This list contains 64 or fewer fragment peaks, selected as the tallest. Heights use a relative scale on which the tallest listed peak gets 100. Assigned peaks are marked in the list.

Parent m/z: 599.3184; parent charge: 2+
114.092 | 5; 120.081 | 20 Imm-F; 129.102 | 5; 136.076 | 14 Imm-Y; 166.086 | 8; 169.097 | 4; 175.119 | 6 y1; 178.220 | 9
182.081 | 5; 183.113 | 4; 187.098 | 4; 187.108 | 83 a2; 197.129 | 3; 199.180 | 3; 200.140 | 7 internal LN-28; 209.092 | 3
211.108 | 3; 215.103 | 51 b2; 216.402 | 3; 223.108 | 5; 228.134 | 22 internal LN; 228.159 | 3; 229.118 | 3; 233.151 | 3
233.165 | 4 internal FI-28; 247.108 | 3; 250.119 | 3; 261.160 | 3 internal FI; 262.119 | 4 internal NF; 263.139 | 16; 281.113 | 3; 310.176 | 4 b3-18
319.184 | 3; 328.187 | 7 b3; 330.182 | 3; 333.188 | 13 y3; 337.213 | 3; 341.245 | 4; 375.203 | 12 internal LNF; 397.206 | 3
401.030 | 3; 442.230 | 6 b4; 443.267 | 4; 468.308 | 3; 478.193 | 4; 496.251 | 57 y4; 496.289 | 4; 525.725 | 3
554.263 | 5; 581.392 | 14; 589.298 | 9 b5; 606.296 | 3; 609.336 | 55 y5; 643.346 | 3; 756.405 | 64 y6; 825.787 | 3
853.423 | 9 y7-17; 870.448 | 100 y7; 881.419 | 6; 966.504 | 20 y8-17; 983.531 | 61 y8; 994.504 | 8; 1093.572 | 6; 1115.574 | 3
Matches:
1) DVLNFIYSAR	99%
PTMs: none | Elemental formula: C55H84N14O16 | Calculated mass: 1196.6190 Da | Intensity explained: 77% | Bonds covered: 7 of 9 | Taxon: Homo sapiens | Precursor neutral mass: 1196.622 Da

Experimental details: Sample origin: Homo sapiens. These are peptides measured without any protease digest. Note that the data were acquired on Orbitrap Fusion Lumos with HCD fragmentation.